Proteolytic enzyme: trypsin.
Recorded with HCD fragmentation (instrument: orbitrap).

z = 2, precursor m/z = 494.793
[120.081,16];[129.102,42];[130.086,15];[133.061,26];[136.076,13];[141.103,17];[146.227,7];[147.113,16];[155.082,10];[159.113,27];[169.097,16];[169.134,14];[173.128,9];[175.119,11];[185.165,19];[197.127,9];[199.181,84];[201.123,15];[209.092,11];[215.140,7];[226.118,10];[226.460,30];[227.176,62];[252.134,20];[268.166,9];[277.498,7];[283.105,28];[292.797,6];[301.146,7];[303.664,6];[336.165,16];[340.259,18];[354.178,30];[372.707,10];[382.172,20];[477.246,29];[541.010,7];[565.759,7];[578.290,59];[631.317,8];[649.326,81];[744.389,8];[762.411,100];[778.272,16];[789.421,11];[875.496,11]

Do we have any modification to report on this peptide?
No modifications to list.

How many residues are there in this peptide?
Residue count: 10.

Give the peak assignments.
175.119 (y(1) +R) | 477.246 (y(5)) | 578.290 (y(6) +T) | 649.326 (y(7) +A) | 762.411 (y(8) +L) | 875.496 (y(9) +L) | 227.176 (b(2) +LL) | 340.259 (b(3) +L) | 631.317 (y(7)-18) | 372.707 (y(8)-18^2) | 199.181 (a(2))

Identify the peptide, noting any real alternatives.
- LLLATGSASR | 99%